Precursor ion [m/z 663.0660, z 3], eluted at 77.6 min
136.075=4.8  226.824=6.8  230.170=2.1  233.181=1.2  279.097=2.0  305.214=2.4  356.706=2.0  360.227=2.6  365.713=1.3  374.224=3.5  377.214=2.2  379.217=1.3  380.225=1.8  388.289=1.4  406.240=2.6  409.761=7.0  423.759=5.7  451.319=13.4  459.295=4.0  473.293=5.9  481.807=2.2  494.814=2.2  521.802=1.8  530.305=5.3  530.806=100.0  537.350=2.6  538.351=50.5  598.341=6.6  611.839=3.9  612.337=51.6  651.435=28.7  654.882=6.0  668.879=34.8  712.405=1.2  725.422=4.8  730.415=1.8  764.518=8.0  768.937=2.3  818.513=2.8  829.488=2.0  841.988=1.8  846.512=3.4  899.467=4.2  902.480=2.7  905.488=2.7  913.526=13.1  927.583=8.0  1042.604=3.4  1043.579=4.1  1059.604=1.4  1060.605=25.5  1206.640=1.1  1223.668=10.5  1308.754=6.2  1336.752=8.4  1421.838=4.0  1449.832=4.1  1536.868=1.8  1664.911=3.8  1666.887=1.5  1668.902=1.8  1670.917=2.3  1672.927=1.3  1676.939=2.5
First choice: [TMTpro]-RAQSVVDYLISK[TMTpro]
Conf.: 99%
Alternative assignments: none in contention
Molecular formula: C77[13C]14H153N19[15N]4O25 | Theoretical neutral mass: 1986.1759 Da | Precursor mass error: +0.1 ppm | Matched intensity: 79% | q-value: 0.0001 | Neutral mass: 1986.176 Da
Interpreted peaks:
m/z 136.075: Y immonium
m/z 279.097: int. DY
m/z 305.214: intact tag
m/z 365.713: b4-NH3²⁺
m/z 374.224: b4²⁺
m/z 423.759: b5²⁺
m/z 451.319: y1
m/z 473.293: b6²⁺
m/z 530.806: b7²⁺
m/z 538.351: y2
m/z 612.337: b8²⁺
m/z 651.435: y3
m/z 668.879: b9²⁺
m/z 725.422: b10²⁺
m/z 730.415: b4-NH3
m/z 764.518: y4
m/z 768.937: b11²⁺
m/z 818.513: a5
m/z 829.488: b5-NH3
m/z 846.512: b5
m/z 927.583: y5
m/z 1042.604: y6
m/z 1043.579: b7-NH3
m/z 1060.605: b7
m/z 1206.640: b8-NH3
m/z 1223.668: b8
m/z 1308.754: a9
m/z 1336.752: b9
m/z 1421.838: a10
m/z 1449.832: b10
m/z 1536.868: b11

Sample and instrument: Protein cleavage by trypsin. Measured on Orbitrap Fusion Lumos.